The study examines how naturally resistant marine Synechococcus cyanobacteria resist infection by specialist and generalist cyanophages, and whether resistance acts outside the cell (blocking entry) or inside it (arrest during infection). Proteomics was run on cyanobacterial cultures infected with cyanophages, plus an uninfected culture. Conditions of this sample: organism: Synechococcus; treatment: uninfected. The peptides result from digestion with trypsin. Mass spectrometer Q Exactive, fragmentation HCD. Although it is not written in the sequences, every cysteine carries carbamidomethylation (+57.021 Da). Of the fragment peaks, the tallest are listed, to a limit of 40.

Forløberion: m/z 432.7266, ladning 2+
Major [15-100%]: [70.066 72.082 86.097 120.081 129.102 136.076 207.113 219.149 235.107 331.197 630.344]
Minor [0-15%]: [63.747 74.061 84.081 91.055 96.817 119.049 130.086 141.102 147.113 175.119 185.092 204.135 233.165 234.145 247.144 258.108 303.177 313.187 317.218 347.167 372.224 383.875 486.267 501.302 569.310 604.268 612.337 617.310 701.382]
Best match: YAEGLPSK
How sure: near certain
Matched intensity: 70% | Cleavages seen: 6 of 7 | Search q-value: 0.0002 | Neutral mass: 863.439 Da | Order not shown by the fragments: G4-L5
Annotated peaks: immonium P = 70.066 | immonium K-NH3 = 84.081 | immonium L/I = 86.097 | y1-H2O = 129.102 | y1-NH3 = 130.086 | immonium Y = 136.076 | y1 = 147.113 | PS internal = 185.092 | a2 = 207.113 | y2 = 234.145 | b2 = 235.107 | AEG internal = 258.108 | y3-H2O = 313.187 | y3 = 331.197 | y5 = 501.302 | y6-H2O = 612.337 | y6 = 630.344 | y7 = 701.382